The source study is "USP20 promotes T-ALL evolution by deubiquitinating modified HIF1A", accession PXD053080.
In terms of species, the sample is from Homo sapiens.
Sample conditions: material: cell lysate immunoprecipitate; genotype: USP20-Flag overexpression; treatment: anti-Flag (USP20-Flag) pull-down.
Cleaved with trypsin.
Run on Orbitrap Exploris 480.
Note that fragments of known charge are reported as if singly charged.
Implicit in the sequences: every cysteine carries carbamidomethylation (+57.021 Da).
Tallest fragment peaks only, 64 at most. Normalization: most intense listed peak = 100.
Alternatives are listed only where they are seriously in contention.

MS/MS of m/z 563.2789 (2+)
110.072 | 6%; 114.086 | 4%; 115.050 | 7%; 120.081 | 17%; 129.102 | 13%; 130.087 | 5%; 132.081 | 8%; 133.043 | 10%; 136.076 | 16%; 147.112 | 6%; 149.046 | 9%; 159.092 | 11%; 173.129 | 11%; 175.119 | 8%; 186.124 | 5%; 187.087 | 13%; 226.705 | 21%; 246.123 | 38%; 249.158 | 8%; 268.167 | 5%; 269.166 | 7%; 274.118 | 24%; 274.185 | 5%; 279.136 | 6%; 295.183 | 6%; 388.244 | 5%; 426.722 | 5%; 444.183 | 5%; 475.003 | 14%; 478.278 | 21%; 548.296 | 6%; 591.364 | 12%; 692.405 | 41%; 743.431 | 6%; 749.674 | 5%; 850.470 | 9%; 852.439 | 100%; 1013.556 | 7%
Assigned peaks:
mz,ion
175.119,y1
274.185,y2
478.278,y4
591.364,y5
692.405,y6
852.439,y7
426.722,y7 2+
274.118,b2
246.123,a2
120.081,F immonium
133.043,C(cam) immonium
159.092,W immonium
Potential peptides:
  SWCTLGFVR: 99%
PTMs: only the fixed ones | Elemental formula: C51H76N14O13S | Bond coverage: 6 of 8 | Species: Homo sapiens | Order not fixed by the main ion series: S1-W2, G6-F7